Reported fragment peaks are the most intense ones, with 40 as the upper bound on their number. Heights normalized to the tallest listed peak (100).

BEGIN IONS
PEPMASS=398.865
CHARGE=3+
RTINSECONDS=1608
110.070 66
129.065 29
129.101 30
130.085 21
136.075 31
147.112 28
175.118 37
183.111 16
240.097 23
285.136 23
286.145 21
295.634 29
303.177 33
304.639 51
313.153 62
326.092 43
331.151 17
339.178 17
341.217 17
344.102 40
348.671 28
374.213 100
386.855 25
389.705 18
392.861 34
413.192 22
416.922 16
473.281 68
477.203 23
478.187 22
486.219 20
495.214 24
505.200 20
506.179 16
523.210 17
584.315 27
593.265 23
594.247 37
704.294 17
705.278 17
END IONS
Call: QQLEAQVAQR with an aluminium ion in place of three protons (+23.958 Da) (unlocalised)
Match confidence: very likely
Assignments: [(175.118, "y1"), (240.097, "b2-NH3"), (303.177, "y2"), (374.213, "y3"), (392.861, "p-H2O 3+"), (413.192, "y7 2+"), (473.281, "y4"), (495.214, "a4"), (505.200, "b4-H2O"), (506.179, "b4-NH3"), (523.210, "b4"), (584.315, "y5-NH3"), (594.247, "b5"), (704.294, "b6-H2O"), (705.278, "b6-NH3")]

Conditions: Species listed for the study: Yarrowia lipolytica and Rhodotorula toruloides. Enzyme used for proteolysis: trypsin. Acquired with HCD fragmentation.